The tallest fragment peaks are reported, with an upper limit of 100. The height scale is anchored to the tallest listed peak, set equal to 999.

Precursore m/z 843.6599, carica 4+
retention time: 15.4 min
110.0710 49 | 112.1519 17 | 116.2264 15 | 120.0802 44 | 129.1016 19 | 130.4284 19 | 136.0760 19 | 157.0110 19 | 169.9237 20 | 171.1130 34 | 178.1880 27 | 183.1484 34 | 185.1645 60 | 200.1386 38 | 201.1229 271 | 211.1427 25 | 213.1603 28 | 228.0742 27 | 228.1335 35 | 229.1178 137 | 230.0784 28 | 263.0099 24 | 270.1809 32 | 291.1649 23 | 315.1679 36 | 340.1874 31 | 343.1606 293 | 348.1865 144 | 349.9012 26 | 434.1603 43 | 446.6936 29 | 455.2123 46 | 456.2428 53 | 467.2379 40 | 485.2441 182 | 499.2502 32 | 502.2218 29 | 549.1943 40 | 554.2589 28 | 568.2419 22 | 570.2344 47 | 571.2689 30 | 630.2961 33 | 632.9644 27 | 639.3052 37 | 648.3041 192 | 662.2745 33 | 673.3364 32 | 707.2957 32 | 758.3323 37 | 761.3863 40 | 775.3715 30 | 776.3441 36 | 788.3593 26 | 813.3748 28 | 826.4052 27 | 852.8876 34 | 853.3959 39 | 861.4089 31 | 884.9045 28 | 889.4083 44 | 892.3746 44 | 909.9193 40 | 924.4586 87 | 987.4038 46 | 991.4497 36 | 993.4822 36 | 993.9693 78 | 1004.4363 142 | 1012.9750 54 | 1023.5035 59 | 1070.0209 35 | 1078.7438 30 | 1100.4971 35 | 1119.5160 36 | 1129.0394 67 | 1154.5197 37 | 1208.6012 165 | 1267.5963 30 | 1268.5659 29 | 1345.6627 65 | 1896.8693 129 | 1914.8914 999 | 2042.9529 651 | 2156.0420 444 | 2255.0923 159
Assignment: DLNLDGFNDIVIGAPLEDDHGGAVYIYHGSGK 99%
Chemical formula: C150H223N39O50
Calculated monoisotopic mass: 3370.6106 Da
Precursor mass error: -0.0 ppm
Share of listed intensity explained: 82%
Bonds covered: 22 of 31
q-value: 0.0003
Order taken from the database: D1-L2, G6-F7, P15-L16, G21-V24, S30-K32
Assignments:
m/z 110.07: immonium H
m/z 120.08: immonium F
m/z 129.10: y1-18
m/z 136.08: immonium Y
m/z 171.11: int IG
m/z 183.15: int PL-28
m/z 185.16: int IV-28
m/z 200.14: int LN-28
m/z 201.12: a2
m/z 211.14: int PL
m/z 213.16: int IV
m/z 228.13: int LN
m/z 229.12: b2
m/z 230.08: int ND
m/z 270.18: int VIG
m/z 291.16: y3
m/z 315.17: a3
m/z 340.19: int PLE
m/z 343.16: b3
m/z 348.19: y4
m/z 455.21: int PLED
m/z 456.24: b4
m/z 467.24: y5-18
m/z 485.24: y5
m/z 571.27: b5
m/z 630.30: y6-18
m/z 648.30: y6
m/z 673.34: y13^2
m/z 707.30: int PLEDDH
m/z 758.33: b7-17
m/z 761.39: y7
m/z 775.37: b7
m/z 788.36: y15^2
m/z 852.89: y16^2
m/z 853.40: y16^2 13C
m/z 861.41: a8
m/z 889.41: b8
m/z 924.46: y8
m/z 987.40: b9-17
m/z 993.48: y19^2
m/z 1004.44: b9
m/z 1012.98: y20-18^2
m/z 1070.02: y21-17^2
m/z 1100.50: b10-17
m/z 1208.60: y12
m/z 1345.66: y13
m/z 1896.87: y18-18
m/z 1914.89: y18
m/z 2042.95: y20
m/z 2156.04: y21
m/z 2255.09: y22

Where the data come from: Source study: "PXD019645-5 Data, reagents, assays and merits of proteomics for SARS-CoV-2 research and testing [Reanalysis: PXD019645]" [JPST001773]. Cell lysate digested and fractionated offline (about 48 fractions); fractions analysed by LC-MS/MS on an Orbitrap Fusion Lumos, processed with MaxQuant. Peptides were generated by digestion with trypsin. Measured on Orbitrap Fusion Lumos.